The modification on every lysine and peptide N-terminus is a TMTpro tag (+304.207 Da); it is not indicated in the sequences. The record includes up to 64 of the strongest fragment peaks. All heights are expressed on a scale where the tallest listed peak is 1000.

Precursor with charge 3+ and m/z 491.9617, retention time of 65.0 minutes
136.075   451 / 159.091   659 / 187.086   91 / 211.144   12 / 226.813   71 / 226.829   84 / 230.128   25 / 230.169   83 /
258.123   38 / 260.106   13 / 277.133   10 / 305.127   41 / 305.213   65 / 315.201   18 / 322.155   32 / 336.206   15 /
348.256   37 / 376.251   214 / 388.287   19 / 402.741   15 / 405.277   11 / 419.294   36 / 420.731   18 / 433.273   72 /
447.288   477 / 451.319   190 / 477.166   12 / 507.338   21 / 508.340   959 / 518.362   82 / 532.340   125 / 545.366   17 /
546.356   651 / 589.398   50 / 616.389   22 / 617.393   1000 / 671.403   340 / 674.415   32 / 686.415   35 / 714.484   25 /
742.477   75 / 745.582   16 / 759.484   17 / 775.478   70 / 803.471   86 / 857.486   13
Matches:
  AAVAWYGK (prob. 0.99)
Mods: only the fixed ones
Mass error: -0.3 ppm
Intensity explained: 85%
Precursor neutral mass: 1472.863 Da
Stretches of unproven order: none
Peak labels: 136.075 imm(Y); 159.091 imm(W); 230.128 int(AW-CO); 258.123 int(AW); 305.213 intact tag; 336.206 y3^2; 348.256 a1; 376.251 b1; 419.294 a2; 420.731 y4-NH3^2; 447.288 b2; 451.319 y1; 508.340 y2; 518.362 a3; 546.356 b3; 589.398 a4; 617.393 b4; 671.403 y3; 775.478 a5; 803.471 b5; 857.486 y4

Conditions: Digestion enzyme: trypsin. Analysis was carried out on Orbitrap Fusion Lumos.